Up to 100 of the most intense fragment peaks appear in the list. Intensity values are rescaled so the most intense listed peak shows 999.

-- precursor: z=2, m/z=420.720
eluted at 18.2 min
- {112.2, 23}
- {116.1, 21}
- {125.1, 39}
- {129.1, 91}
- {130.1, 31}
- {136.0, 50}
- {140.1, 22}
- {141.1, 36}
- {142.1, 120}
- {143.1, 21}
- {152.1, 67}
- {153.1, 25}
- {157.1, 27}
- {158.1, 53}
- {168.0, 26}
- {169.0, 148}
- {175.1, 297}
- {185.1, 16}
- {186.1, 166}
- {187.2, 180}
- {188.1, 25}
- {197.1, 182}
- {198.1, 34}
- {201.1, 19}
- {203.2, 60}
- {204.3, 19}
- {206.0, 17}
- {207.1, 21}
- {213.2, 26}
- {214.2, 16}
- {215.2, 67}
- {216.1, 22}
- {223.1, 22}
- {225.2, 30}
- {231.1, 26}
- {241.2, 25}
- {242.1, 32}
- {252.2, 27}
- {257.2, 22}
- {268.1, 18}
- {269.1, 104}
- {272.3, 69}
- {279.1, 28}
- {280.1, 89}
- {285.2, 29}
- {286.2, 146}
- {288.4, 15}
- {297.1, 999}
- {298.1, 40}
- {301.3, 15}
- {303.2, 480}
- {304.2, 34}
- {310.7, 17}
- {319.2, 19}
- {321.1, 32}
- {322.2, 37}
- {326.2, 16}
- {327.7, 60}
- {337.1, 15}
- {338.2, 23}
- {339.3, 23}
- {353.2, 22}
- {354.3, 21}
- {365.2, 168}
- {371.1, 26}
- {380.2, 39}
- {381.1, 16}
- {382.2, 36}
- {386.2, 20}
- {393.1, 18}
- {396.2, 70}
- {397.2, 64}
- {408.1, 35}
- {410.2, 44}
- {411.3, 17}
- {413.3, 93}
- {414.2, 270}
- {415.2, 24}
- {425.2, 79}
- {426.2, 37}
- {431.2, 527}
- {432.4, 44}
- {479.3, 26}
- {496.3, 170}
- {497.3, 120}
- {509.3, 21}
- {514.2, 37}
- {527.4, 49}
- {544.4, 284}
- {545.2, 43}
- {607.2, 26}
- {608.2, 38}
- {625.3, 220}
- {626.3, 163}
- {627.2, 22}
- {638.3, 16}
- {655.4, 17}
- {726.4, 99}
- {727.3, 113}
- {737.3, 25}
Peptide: [Gln->pyro-Glu]-QGQLQQR - 0.99
Mods: cyclisation to pyroglutamate on the N-terminus; Chemical formula: C34H57N13O12; Theoretical neutral mass: 839.4250 Da; Matched intensity: 52%; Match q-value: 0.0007; Protein: Uncharacterized protein (N4G62_17800, A0ABU5LVZ1); Residues: 32-38; Order not fixed by the main ion series: none
Fragment ions: 297.1 is b3, 431.2 is y3, 303.2 is y2, 175.1 is y1, 544.4 is y4, 414.2 is y3-NH3, 365.2 is y6^2, 169.0 is b2, 286.2 is y2-NH3, 269.1 is a3, 413.3 is y3-H2O, 280.1 is b3-NH3, 152.1 is b2-NH3, 158.1 is y1-NH3, 410.2 is b4, 432.4 is y3+i, 545.2 is y4+i, 141.1 is a2, 285.2 is y2-H2O, 279.1 is b3-H2O, 415.2 is y3-NH3+i, 411.3 is b4+i

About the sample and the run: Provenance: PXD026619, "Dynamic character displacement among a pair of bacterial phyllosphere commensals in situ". Organisms in this study: Rhizobium sp. Leaf68 and Sphingomonas sp. Leaf257. Protease: trypsin. Instrument: Orbitrap Fusion (fragmentation by HCD). Fragment m/z values are accurate only to about 0.5.